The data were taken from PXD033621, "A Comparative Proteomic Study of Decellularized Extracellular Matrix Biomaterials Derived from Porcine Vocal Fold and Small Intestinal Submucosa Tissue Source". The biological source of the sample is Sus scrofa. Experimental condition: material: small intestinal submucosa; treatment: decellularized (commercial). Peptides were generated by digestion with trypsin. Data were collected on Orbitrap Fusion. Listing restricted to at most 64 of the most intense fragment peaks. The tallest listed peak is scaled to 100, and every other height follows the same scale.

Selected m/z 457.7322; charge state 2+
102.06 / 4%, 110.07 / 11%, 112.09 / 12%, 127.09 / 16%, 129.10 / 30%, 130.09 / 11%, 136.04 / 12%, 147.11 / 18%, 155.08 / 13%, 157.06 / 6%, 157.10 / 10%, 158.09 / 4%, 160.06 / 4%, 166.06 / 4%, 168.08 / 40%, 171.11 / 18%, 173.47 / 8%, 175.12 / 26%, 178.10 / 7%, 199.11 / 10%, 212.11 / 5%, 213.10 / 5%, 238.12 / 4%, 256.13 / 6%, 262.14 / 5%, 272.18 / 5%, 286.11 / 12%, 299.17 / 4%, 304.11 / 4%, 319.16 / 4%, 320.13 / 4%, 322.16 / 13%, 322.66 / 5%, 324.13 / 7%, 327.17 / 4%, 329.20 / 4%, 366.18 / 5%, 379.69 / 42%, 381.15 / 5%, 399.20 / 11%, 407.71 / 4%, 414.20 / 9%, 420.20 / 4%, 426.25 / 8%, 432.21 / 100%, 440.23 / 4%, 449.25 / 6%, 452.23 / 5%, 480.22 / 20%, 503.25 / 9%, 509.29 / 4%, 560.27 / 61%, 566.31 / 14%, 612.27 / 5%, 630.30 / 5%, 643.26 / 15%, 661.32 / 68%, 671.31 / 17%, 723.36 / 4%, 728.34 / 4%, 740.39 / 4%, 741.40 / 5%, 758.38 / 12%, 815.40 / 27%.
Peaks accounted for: 147.11: y1; 262.14: y2; 319.16: y3; 432.21: y4; 503.25: y5; 560.27: y6; 661.32: y7; 758.38: y8; 379.69: y8^2+; 815.40: y9; 157.10: b2; 130.09: y1-17; 414.20: y4-18; 322.16: y7-18^2+; 399.20: y9-18^2+; 129.10: a2; 127.09: GP-28 internal; 155.08: GP internal; 171.11: PT-28 internal; 199.11: PT internal; 238.12: GPT-18 internal; 256.13: GPT internal; 286.11: P[Oxidation]GD internal; 327.17: PTGA internal
Top candidate: VGPTGAP[Oxidation]GDK - very likely
Backbone bonds with an ion: 9 of 9; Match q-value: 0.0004; Measured neutral mass: 913.450 Da